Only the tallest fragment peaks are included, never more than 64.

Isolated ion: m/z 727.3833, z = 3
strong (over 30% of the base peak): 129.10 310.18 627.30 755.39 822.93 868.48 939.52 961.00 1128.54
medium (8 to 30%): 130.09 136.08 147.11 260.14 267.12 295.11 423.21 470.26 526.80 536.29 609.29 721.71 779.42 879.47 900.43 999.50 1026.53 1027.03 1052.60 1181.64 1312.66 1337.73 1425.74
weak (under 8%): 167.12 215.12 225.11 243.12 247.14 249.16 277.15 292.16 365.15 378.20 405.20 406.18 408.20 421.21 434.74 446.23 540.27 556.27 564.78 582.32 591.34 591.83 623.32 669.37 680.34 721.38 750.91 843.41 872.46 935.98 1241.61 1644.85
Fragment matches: y1 +K 147.11, y2 +Y 310.18, y4 +TE 540.27, y5 +S 627.30, y6 +K 755.39, y6++ 378.20, y7 +I 868.48, y7++ 434.74, y8 +A 939.52, y8++ 470.26, y9 +L 1052.60, y9++ 526.80, y10 +E 1181.64, y12 +GV 1337.73, y12++ 669.37, y13++ +Y 750.91, y14++ +G 779.42, y15 +S 1644.85, y15++ 822.93, y16++ +L 879.47, y17++ +Y 961.00, y18++ +M 1026.53, b2 +KM 260.14, b3 +Y 423.21, b4 +L 536.29, b5 +S 623.32, b6 +G 680.34, b7 +Y 843.41, b8 +G 900.43, b9 +V 999.50, b10 +E 1128.54, b10++ 564.78, b12 +LA 1312.66, b13 +I 1425.74, b17++ 935.98, y1-H2O 129.10, y1-NH3 130.09, y2-H2O 292.16, y3-H2O 421.21, y5-H2O 609.29, y10-H2O++ 582.32, b2-NH3 243.12, b3-H2O 405.20, b3-NH3 406.18, parent-H2O+++ 721.38, parent-NH3+++ 721.71, internal YL-CO 249.16, internal MY-CO 267.12, internal YL 277.15, internal MY 295.11, internal SGYG 365.15, internal MYL 408.20, internal KSTE 446.23, immonium Y 136.08, y18++ iso1 1027.03
Peptide call: KMYLSGYGVELAIKSTEYK
ID confidence: 99%
Alternatives: none
Modifications: none | Mass error: +2.1 ppm | Intensity explained: 95% | Measured neutral mass: 2179.128 Da | Residues whose order the peaks leave open: T16-E17

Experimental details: Organism of origin: Homo sapiens. Proteolysis: trypsin. Note that fragmentation was by HCD.